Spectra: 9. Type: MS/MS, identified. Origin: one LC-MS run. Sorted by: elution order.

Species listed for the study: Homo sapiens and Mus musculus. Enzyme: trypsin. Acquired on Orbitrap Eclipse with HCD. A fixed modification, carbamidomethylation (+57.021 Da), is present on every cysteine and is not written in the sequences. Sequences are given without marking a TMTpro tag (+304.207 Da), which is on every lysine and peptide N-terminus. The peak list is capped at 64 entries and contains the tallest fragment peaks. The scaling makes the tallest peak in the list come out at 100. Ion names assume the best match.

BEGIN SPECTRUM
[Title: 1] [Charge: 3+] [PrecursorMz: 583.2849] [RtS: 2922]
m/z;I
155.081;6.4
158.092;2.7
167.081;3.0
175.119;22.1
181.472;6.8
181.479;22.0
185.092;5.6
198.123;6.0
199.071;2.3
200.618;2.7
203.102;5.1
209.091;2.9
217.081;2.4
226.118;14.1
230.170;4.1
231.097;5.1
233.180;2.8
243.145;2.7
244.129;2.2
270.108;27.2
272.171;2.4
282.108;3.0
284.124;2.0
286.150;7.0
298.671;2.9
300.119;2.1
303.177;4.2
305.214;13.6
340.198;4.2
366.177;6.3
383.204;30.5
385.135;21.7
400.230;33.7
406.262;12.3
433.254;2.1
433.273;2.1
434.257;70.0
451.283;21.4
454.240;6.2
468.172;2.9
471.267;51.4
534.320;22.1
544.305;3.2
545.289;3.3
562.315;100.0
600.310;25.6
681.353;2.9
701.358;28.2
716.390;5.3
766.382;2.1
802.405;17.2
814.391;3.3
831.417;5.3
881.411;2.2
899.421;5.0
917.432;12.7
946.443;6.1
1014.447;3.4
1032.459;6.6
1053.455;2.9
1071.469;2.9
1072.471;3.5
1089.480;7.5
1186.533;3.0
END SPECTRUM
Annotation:
175.119 → y1 +R
303.177 → y2 +Q
400.230 → y3 +P
200.618 → y3++
471.267 → y4 +A
600.310 → y5 +E
701.358 → y6 +T
802.405 → y7 +T
917.432 → y8 +D
1032.459 → y9 +D
1089.480 → y10 +G
1186.533 → y11 +P
434.257 → b1 +E
562.315 → b2 +Q
716.390 → b4 +PG
831.417 → b5 +D
946.443 → b6 +D
158.092 → y1-NH3
286.150 → y2-NH3
383.204 → y3-NH3
454.240 → y4-NH3
899.421 → y8-H2O
1014.447 → y9-H2O
1071.469 → y10-H2O
544.305 → b2-H2O
545.289 → b2-NH3
814.391 → b5-NH3
406.262 → a1
534.320 → a2
155.081 → PG internal
185.092 → TT-H2O internal
198.123 → QP-CO internal
199.071 → DT-H2O internal
203.102 → TT internal
217.081 → DT internal
226.118 → QP internal
231.097 → TE internal
270.108 → PGD internal
385.135 → PGDD internal
305.214 → whole tag
1072.471 → y10-H2O iso1
Interpretation: EQPGDDTTEAPQR
Probability correct: 99%
Precursor error: -0.9 ppm | Backbone bonds with an ion: 12 of 12 | Protein match: Protein OS-9 (Os9, Q8K2C7) | Protein's organism: Mus musculus | Precursor neutral mass: 1746.833 Da | Residues the ladder does not order: none

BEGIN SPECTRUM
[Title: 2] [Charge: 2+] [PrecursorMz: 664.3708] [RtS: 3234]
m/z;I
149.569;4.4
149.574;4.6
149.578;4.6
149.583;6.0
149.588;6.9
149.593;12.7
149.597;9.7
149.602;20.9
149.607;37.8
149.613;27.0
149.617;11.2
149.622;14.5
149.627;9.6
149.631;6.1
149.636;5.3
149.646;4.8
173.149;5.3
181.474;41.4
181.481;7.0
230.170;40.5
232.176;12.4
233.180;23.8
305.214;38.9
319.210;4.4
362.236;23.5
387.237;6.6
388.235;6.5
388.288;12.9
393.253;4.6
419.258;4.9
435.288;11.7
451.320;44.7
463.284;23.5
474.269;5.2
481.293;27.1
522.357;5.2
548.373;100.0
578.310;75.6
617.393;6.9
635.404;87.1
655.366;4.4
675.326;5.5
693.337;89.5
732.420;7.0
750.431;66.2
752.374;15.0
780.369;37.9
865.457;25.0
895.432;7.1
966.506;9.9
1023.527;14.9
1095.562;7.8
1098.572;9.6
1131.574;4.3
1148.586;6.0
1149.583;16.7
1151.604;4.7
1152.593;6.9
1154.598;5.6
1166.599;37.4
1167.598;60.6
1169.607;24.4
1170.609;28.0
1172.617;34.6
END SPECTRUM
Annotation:
451.320 → y1 +K
548.373 → y2 +P
635.404 → y3 +S
750.431 → y4 +D
865.457 → y5 +D
966.506 → y6 +T
362.236 → b1 +G
463.284 → b2 +T
578.310 → b3 +D
693.337 → b4 +D
780.369 → b5 +S
617.393 → y3-H2O
732.420 → y4-H2O
675.326 → b4-H2O
435.288 → a2
752.374 → a5
655.366 → precursor-H2O++
305.214 → whole tag
Interpretation: GTDDSPK
Probability correct: 99%
Precursor error: -0.4 ppm | Backbone bonds with an ion: 6 of 6 | Precursor neutral mass: 1326.727 Da | Residues the ladder does not order: none

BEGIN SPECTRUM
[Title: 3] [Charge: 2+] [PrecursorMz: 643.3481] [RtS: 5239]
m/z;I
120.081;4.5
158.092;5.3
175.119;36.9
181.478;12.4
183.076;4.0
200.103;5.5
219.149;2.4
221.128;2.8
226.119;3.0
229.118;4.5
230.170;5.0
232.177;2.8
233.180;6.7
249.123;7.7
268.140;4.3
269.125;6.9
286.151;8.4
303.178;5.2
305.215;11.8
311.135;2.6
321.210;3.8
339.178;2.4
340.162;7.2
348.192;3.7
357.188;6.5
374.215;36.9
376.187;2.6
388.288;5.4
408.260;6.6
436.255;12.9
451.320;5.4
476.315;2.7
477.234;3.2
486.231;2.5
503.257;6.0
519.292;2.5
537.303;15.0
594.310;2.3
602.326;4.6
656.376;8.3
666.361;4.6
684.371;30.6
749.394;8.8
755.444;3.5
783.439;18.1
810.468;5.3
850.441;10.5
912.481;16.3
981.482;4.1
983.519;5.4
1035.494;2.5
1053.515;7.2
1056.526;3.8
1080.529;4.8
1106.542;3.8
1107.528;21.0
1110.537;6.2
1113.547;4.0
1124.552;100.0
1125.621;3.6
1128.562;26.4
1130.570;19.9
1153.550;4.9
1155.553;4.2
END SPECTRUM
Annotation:
175.119 → y1 +R
303.178 → y2 +Q
374.215 → y3 +A
503.257 → y4 +E
602.326 → y5 +V
749.394 → y6 +F
850.441 → y7 +T
436.255 → b1 +M
537.303 → b2 +T
684.371 → b3 +F
783.439 → b4 +V
912.481 → b5 +E
983.519 → b6 +A
158.092 → y1-NH3
286.151 → y2-NH3
357.188 → y3-NH3
486.231 → y4-NH3
519.292 → b2-H2O
666.361 → b3-H2O
408.260 → a1
656.376 → a3
755.444 → a4
200.103 → AQ internal
221.128 → TF-CO internal
229.118 → VE internal
249.123 → TF internal
348.192 → TFV internal
376.187 → FVE internal
477.234 → TFVE internal
120.081 → immonium F
305.215 → whole tag
Interpretation: MTFVEAQR
Probability correct: 99%
Precursor error: -0.3 ppm | Backbone bonds with an ion: 7 of 7 | Protein match: Hyaluronan and proteoglycan link protein 4 (Hapln4, Q80WM4) | Protein's organism: Mus musculus | Precursor neutral mass: 1284.682 Da | Residues the ladder does not order: none

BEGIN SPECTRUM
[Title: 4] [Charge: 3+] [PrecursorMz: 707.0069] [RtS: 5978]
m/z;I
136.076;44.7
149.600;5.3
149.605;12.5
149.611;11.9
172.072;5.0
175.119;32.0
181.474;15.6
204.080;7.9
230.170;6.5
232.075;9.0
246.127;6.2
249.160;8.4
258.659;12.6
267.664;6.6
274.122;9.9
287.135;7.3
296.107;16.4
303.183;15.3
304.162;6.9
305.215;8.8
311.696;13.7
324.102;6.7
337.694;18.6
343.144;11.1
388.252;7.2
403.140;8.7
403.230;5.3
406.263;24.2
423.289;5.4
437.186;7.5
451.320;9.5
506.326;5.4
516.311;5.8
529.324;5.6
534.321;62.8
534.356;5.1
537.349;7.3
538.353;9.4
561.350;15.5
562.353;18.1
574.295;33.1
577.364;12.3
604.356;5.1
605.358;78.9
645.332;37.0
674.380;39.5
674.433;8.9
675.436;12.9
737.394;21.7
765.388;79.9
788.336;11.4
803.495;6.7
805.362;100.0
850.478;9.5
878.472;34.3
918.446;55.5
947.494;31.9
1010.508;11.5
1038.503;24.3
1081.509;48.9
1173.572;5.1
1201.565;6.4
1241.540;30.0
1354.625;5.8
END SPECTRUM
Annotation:
175.119 → y1 +R
304.162 → y2 +E
403.230 → y3 +V
574.295 → y5 +GN
645.332 → y6 +A
805.362 → y7 +C
918.446 → y8 +I
1081.509 → y9 +Y
1241.540 → y10 +C
1354.625 → y11 +L
406.263 → b1 +T
534.321 → b2 +Q
605.358 → b3 +A
765.388 → b4 +C
878.472 → b5 +L
1038.503 → b6 +C
1201.565 → b7 +Y
287.135 → y2-NH3
788.336 → y7-NH3
516.311 → b2-H2O
506.326 → a2
577.364 → a3
737.394 → a4
850.478 → a5
1010.508 → a6
1173.572 → a7
172.072 → GN internal
204.080 → AC-CO internal
232.075 → AC internal
246.127 → CL-CO internal
274.122 → CL internal
296.107 → CY-CO internal
324.102 → CY internal
403.140 → CAGN internal
437.186 → LCY internal
136.076 → immonium Y
305.215 → whole tag
Interpretation: TQACLCYICAGNVER
Probability correct: 99%
Precursor error: +0.4 ppm | Backbone bonds with an ion: 13 of 14 | Protein match: Protein transport protein Sec31A (Sec31a, Q3UPL0) | Protein's organism: Mus musculus | Precursor neutral mass: 2117.999 Da | Residues the ladder does not order: G11-N12

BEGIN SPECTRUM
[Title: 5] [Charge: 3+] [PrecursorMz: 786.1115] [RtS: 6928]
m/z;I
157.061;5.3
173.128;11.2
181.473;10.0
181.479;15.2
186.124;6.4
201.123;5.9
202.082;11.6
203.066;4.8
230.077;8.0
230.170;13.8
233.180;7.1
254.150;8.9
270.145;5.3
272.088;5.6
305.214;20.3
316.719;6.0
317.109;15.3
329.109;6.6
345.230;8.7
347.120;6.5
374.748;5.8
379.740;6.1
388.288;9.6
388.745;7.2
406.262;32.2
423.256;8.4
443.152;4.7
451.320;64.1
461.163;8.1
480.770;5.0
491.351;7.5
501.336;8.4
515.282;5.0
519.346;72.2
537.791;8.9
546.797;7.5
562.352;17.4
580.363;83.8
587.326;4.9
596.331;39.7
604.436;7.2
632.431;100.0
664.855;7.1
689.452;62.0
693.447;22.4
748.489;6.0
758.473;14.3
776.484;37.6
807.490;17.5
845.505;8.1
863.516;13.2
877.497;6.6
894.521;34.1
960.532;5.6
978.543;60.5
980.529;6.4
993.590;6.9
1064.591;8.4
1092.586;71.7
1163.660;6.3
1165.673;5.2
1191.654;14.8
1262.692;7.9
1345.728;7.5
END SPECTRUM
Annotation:
451.320 → y1 +K
580.363 → y2 +E
693.447 → y3 +I
807.490 → y4 +N
894.521 → y5 +S
993.590 → y6 +V
1165.673 → y8 +AT
406.262 → b1 +T
519.346 → b2 +L
632.431 → b3 +L
689.452 → b4 +G
776.484 → b5 +S
863.516 → b6 +S
978.543 → b7 +D
1092.586 → b8 +N
1191.654 → b9 +V
1262.692 → b10 +A
562.352 → y2-H2O
877.497 → y5-NH3
501.336 → b2-H2O
758.473 → b5-H2O
845.505 → b6-H2O
960.532 → b7-H2O
1345.728 → b11-H2O
491.351 → a2
604.436 → a3
748.489 → a5
1064.591 → a8
1163.660 → a9
173.128 → TV-CO internal
201.123 → TV internal
202.082 → SN internal
203.066 → SD internal
230.077 → DN internal
317.109 → SDN internal
347.120 → GSSD internal
305.214 → whole tag
Interpretation: TLLGSSDNVATVSNIEK
Probability correct: 99%
Precursor error: -0.7 ppm | Backbone bonds with an ion: 16 of 16 | Protein match: Soluble lamin-associated protein of 75 kDa (Fam169a, Q5XG69) | Protein's organism: Mus musculus | Precursor neutral mass: 2355.313 Da | Residues the ladder does not order: none

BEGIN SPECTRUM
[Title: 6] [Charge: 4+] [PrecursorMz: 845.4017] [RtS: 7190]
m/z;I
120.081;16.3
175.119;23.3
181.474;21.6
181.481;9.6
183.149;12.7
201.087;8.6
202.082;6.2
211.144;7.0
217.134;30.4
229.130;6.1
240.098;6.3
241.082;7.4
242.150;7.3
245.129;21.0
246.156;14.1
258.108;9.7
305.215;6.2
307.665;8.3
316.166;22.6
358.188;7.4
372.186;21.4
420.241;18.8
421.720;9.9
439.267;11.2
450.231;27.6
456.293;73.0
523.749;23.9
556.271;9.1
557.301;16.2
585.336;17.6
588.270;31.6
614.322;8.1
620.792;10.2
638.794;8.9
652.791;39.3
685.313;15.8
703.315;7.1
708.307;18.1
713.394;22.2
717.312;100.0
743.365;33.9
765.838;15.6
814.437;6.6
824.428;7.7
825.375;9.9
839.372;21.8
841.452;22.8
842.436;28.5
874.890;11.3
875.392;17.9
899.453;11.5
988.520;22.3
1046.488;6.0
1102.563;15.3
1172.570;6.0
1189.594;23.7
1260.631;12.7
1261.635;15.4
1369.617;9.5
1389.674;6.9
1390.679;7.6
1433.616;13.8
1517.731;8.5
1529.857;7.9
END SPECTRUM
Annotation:
175.119 → y1 +R
246.156 → y2 +A
456.293 → y4 +PI
585.336 → y5 +E
713.394 → y6 +Q
841.452 → y7 +Q
988.520 → y8 +F
1102.563 → y9 +N
1189.594 → y10 +S
1260.631 → y11 +A
1389.674 → y12 +E
1517.731 → y14 +GA
420.241 → b1 +D
557.301 → b2 +H
614.322 → b3 +G
307.665 → b3++
743.365 → b4 +E
372.186 → b4++
842.436 → b5 +V
421.720 → b5++
899.453 → b6 +G
450.231 → b6++
1046.488 → b7 +M(ox)
523.749 → b7++
588.270 → b8++ +E
652.791 → b9++ +E
1433.616 → b10 +E
717.312 → b10++
765.838 → b11++ +P
839.372 → b12++ +F
874.890 → b13++ +A
229.130 → y2-NH3
439.267 → y4-NH3
1172.570 → y10-NH3
824.428 → b5-H2O
1369.617 → b10-CH4SO
708.307 → b10-H2O++
814.437 → a5
183.149 → PI-CO internal
201.087 → AE internal
202.082 → SN internal
211.144 → PI internal
217.134 → PF-CO internal
240.098 → QE-H2O internal
242.150 → ALG internal
245.129 → PF internal
258.108 → QE internal
316.166 → PFA internal
120.081 → immonium F
305.215 → whole tag
875.392 → b13++ iso1
1261.635 → y11 iso1
1390.679 → y12 iso1
Interpretation: DHGEVGM(ox)EEEPFALGAEASNFQQEPIAR
Probability correct: 99%
Precursor error: -0.5 ppm | Backbone bonds with an ion: 25 of 27 | Protein match: Synaptopodin (Synpo, Q8CC35) | Protein's organism: Mus musculus | Precursor neutral mass: 3377.578 Da | Residues the ladder does not order: G15-A16, P25-I26

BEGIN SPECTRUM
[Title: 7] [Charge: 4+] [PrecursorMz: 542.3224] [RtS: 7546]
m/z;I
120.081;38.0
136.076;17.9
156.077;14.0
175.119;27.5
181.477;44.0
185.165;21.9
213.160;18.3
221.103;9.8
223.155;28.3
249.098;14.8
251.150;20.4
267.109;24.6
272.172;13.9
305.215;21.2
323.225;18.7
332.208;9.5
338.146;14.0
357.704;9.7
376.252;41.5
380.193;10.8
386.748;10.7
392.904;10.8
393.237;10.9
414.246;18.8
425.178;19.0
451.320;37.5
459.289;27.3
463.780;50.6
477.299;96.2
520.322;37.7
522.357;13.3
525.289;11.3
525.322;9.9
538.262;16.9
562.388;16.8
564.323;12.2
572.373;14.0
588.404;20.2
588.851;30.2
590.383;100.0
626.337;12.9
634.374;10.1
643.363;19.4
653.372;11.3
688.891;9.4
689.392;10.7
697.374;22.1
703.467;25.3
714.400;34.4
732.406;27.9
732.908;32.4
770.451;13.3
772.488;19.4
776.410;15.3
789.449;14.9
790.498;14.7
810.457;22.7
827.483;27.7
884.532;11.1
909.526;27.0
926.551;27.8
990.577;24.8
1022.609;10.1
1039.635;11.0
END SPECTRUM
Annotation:
175.119 → y1 +R
272.172 → y2 +P
643.363 → y6
714.400 → y7 +A
357.704 → y7++
827.483 → y8 +I
414.246 → y8++
926.551 → y9 +V
463.780 → y9++
1039.635 → y10 +I
520.322 → y10++
588.851 → y11++ +H
392.904 → y11+++
653.372 → y12++ +E
688.891 → y13++ +A
732.406 → y14++ +S
376.252 → b1 +A
477.299 → b2 +T
590.383 → b3 +L
703.467 → b4 +L
790.498 → b5 +S
990.577 → b7 +AE
564.323 → b8++ +H
525.289 → y5-NH3
626.337 → y6-NH3
697.374 → y7-NH3
810.457 → y8-NH3
909.526 → y9-NH3
1022.609 → y10-NH3
459.289 → b2-H2O
572.373 → b3-H2O
772.488 → b5-H2O
562.388 → a3
185.165 → IV-CO internal
213.160 → IV internal
223.155 → HI-CO internal
249.098 → EH-H2O internal
251.150 → HI internal
267.109 → EH internal
338.146 → AEH internal
380.193 → EHI internal
425.178 → SAEH internal
305.215 → whole tag
393.237 → y11+++ iso1
689.392 → y13++ iso1
732.908 → y14++ iso1
Interpretation: ATLLSAEHIVIATGGRPR
Probability correct: 99%
Precursor error: -0.0 ppm | Backbone bonds with an ion: 14 of 17 | Protein match: Thioredoxin reductase 2, mitochondrial (Txnrd2, Q9JLT4) | Protein's organism: Mus musculus | Precursor neutral mass: 2165.260 Da | Residues the ladder does not order: T13-R16

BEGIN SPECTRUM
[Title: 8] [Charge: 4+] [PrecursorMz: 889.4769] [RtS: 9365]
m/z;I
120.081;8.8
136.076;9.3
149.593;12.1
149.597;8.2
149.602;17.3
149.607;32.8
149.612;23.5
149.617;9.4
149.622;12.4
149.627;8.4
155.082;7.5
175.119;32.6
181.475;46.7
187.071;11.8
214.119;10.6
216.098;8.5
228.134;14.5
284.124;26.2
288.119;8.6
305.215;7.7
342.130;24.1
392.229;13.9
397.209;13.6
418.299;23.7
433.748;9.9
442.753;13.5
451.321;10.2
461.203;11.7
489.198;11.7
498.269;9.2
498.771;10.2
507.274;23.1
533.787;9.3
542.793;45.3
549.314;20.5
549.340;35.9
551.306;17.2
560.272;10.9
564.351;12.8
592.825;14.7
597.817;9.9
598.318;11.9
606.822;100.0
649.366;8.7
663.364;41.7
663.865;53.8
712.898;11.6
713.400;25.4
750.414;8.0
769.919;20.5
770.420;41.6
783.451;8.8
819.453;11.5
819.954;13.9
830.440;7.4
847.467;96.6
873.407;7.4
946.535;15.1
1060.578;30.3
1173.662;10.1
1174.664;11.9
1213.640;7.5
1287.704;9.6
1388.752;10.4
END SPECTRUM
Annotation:
175.119 → y1 +R
564.351 → y4 +LYI
750.414 → y6 +GE
847.467 → y7 +P
946.535 → y8 +V
1060.578 → y9 +N
1173.662 → y10 +L
1287.704 → y11 +N
1388.752 → y12 +T
418.299 → b1 +I
549.340 → b2 +M
783.451 → b4 +PH
392.229 → b4++
442.753 → b5++ +T
507.274 → b6++ +E
542.793 → b7++ +A
606.822 → b8++ +Q
663.364 → b9++ +I
712.898 → b10++ +V
769.919 → b11++ +N
819.453 → b12++ +V
830.440 → y7-NH3
433.748 → b5-H2O++
498.269 → b6-H2O++
533.787 → b7-H2O++
597.817 → b8-H2O++
155.082 → PG internal
187.071 → GE internal
214.119 → VN internal
216.098 → TN internal
228.134 → NL internal
284.124 → PGE internal
288.119 → ETG internal
397.209 → PGEL internal
560.272 → PGELY internal
136.076 → immonium Y
305.215 → whole tag
498.771 → b6-H2O++ iso1
598.318 → b8-H2O++ iso1
663.865 → b9++ iso1
819.954 → b12++ iso1
1174.664 → y10 iso1
Interpretation: IMPHTEAQIVNVETGELTNLNVPGELYIR
Probability correct: 99%
Precursor error: +0.3 ppm | Backbone bonds with an ion: 20 of 28 | Protein match: Medium-chain acyl-CoA ligase ACSF2, mitochondrial (Acsf2, Q8VCW8) | Protein's organism: Mus musculus | Precursor neutral mass: 3553.878 Da | Residues the ladder does not order: P3-H4, E13-L17, G24-E25, L26-I28

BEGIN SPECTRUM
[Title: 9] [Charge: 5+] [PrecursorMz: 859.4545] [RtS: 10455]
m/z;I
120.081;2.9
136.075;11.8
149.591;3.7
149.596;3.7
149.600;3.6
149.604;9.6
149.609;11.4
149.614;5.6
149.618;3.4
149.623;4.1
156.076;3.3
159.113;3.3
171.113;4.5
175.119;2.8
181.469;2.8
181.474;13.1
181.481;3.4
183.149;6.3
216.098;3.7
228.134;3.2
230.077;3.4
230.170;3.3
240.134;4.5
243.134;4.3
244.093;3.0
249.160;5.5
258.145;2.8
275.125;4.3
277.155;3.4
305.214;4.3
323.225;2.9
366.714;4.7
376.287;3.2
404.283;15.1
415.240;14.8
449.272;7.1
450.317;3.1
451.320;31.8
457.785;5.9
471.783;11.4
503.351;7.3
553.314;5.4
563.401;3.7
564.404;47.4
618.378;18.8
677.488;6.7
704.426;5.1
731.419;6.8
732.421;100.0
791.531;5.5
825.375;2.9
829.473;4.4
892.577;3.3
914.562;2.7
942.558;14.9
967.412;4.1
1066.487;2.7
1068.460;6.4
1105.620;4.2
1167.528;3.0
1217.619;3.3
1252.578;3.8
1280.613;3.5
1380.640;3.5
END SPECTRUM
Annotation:
451.320 → y1 +K
564.404 → y2 +L
677.488 → y3 +I
791.531 → y4 +N
892.577 → y5 +T
404.283 → b1 +V
503.351 → b2 +V
618.378 → b3 +D
732.421 → b4 +N
829.473 → b5 +P
942.558 → b6 +I
1105.620 → b7 +Y
376.287 → a1
704.426 → a4
914.562 → a6
216.098 → TN internal
228.134 → NI internal
230.077 → DN internal
243.134 → EL internal
244.093 → QD internal
249.160 → IY-CO internal
277.155 → IY internal
136.075 → immonium Y
305.214 → whole tag
Interpretation: VVDNPIYLSDMGAALTGAESHELQDVLEETNILK
Probability correct: 90%
Precursor error: -0.5 ppm | Backbone bonds with an ion: 12 of 33 | Protein match: Lon protease homolog, mitochondrial (Lonp1, Q8CGK3) | Protein's organism: Mus musculus | Precursor neutral mass: 4292.236 Da | Residues the ladder does not order: L8-E29